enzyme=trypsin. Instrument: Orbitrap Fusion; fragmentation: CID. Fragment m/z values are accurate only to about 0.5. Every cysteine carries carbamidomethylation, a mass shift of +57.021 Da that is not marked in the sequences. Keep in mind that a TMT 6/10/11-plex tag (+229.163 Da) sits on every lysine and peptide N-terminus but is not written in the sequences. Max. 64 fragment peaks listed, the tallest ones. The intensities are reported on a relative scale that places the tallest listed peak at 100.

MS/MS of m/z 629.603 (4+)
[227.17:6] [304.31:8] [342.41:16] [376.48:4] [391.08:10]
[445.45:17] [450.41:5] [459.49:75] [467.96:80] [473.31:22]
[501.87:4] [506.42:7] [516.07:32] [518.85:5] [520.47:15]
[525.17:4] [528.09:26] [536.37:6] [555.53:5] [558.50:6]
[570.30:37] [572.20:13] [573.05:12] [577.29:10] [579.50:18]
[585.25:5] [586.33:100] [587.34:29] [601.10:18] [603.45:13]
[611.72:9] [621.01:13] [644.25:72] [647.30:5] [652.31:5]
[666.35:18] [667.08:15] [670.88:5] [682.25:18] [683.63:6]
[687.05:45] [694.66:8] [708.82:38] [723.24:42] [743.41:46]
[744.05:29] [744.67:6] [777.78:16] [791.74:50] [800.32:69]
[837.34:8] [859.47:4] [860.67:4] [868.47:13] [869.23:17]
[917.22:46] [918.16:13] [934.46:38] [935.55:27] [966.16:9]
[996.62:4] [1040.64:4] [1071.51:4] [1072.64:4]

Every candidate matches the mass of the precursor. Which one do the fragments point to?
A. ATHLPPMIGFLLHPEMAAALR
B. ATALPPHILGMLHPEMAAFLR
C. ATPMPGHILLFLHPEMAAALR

Option B.

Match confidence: 99%
Peak identities: 342.41 b5++, 459.49 b7++, 467.96 y8++, 473.31 b3, 506.42 y4, 516.07 b8++, 536.37 y9++, 577.29 y5, 579.50 y15+++, 586.33 b4, 587.34 b4 isotope, 601.10 b10++, 603.45 b15+++, 611.72 y16+++, 644.25 y17+++, 666.35 b11++, 687.05 y12++, 723.24 b12++, 743.41 y13++, 791.74 b13++, 800.32 y14++, 837.34 y7, 859.47 y15-H2O++, 868.47 y15++, 917.22 y16++, 934.46 y8, 935.55 y8 isotope, 996.62 b17-H2O++, 1071.51 y9, 1072.64 y9 isotope